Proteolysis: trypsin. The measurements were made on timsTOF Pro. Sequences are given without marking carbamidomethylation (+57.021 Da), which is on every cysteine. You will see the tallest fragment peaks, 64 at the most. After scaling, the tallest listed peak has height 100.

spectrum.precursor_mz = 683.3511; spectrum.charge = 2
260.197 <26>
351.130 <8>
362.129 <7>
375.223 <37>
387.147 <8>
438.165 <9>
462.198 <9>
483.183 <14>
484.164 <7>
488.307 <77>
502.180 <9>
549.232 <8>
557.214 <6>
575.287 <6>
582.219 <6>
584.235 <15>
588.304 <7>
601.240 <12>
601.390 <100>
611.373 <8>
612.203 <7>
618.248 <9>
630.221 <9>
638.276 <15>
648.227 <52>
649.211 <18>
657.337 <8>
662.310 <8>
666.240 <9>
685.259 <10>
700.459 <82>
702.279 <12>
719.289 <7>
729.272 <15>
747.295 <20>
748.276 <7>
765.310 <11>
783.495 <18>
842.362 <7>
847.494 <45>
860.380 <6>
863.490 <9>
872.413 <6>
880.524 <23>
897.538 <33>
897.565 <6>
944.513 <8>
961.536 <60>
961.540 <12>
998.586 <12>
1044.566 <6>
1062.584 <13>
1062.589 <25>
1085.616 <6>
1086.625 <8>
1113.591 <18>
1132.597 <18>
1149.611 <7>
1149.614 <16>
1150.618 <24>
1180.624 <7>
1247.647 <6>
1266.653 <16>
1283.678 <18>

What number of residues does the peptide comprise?
12 residues long.

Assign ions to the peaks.
260.197: y2 +IK
375.223: y3 +D
488.307: y4 +L
601.390: y5 +I
700.459: y6 +V
847.494: y7 +M(+15.99)
961.540: y8 +N
1062.589: y9 +T
1149.614: y10 +S
666.240: b6
765.310: b7 +V
783.495: y7-64
897.538: y8-64
944.513: y8-17
998.586: y9-64
1044.566: y9-18
1085.616: y10-64
1132.597: y10-17
387.147: b4-18
502.180: b5-17
648.227: b6-18
649.211: b6-17
747.295: b7-18
748.276: b7-17
860.380: b8-18
462.198: int. TNM(+15.99)V
1086.625: y10-64 M+1

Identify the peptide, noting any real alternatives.
ESSTNM(+15.99)VILDIK, 0.99

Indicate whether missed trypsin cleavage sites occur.
Missed sites: 0.